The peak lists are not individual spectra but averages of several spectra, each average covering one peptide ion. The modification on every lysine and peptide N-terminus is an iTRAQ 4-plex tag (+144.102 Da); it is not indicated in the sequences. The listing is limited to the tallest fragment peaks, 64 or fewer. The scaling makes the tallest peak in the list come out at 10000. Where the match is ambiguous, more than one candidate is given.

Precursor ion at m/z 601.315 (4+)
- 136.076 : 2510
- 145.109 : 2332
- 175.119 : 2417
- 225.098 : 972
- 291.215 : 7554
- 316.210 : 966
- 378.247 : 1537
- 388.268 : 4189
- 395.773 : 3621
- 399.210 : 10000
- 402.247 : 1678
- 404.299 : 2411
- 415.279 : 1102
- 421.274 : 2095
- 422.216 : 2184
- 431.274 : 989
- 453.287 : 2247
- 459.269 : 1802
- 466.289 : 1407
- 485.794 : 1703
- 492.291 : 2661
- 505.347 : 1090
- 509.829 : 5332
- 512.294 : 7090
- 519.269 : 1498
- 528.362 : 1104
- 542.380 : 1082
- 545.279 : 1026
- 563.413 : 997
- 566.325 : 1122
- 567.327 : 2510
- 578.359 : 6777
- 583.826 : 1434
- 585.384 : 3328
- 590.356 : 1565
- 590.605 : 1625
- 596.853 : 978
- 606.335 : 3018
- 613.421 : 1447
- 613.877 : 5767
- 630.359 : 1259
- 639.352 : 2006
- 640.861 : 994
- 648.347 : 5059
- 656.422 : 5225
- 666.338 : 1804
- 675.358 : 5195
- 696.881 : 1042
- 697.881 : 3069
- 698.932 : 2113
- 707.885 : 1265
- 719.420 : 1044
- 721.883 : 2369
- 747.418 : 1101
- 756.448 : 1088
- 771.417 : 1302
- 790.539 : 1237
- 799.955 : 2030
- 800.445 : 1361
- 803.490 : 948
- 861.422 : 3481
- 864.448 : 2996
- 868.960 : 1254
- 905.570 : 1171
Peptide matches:
1) YNPFLDKEFVGEYISHR (very strong)
Modifications: only the fixed ones; Chemical formula: C107[13C]6H164N26[15N]2O30; Monoisotopic mass: 2401.2310 Da; Share of listed intensity explained: 35%; Order not fixed by the main ion series: Y1-N2, L5-K7, G11-E12, S15-H16
Ion assignments:
mz,ion
399.210,y3+
512.294,y4+
675.358,y5+
648.347,b8++
861.422,y7+
864.448,b12++
136.076,immonium Y
175.119,y1+
721.883,b9++
145.109,intact tag
422.216,b2+
666.338,b4+
519.269,b3+
583.826,b7++
771.417,b10++
630.359,internal LDKE
868.960,y13++
545.279,y9-H2O++

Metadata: The sample is from Plasmodium falciparum. Peptide fragmentation: HCD.